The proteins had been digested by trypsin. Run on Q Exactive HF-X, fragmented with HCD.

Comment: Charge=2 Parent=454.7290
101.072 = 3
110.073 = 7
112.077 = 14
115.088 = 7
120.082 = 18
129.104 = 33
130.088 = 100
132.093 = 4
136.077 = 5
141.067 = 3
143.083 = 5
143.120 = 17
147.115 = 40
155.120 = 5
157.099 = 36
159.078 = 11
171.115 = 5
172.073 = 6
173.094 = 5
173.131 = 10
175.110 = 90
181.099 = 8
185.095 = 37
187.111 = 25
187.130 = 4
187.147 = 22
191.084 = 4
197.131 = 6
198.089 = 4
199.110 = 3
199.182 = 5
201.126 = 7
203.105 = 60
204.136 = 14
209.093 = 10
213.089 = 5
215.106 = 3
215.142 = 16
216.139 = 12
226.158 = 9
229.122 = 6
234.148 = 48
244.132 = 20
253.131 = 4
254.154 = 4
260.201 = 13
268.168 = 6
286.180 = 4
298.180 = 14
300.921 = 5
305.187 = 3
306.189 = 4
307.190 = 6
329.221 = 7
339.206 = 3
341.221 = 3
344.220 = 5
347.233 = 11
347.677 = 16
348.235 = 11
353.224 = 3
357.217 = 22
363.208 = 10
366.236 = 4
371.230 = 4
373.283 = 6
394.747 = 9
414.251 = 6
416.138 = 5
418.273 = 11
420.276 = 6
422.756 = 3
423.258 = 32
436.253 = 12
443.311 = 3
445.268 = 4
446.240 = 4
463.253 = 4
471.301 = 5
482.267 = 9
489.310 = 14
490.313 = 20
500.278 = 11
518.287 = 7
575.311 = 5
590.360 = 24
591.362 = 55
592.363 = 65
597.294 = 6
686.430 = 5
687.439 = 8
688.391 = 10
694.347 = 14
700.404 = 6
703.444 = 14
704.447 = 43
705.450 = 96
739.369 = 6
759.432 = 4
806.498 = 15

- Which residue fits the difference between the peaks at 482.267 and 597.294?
  The observed gap, 115.027, agrees with the residue mass of aspartate (D), 115.027.

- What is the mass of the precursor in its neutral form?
  Multiplying (m/z − 1.00728) by 2 gives a neutral mass of 907.443 Da.

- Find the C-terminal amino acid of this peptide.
  Residue: lysine (K).

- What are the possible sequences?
  1) DVPDFTSK - almost certain, 98%

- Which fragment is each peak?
  y(1)-NH3: 130.088
y(2): 234.148
y(1): 147.115
y(1)-H2O: 129.104
a(2): 187.111
immonium F: 120.082
y(6)++: 347.677
y(6): 694.347
y(2)-H2O: 216.139
y(4): 482.267
y(5): 597.294
b(2): 215.106
Another precursor seems to contribute: TTLTAAISK (2+), giving b(2) 203.105, y(3) 347.233, y(4) 418.273, y(5) 489.310, y(6) 590.360, y(7) 703.444, b(8) 759.432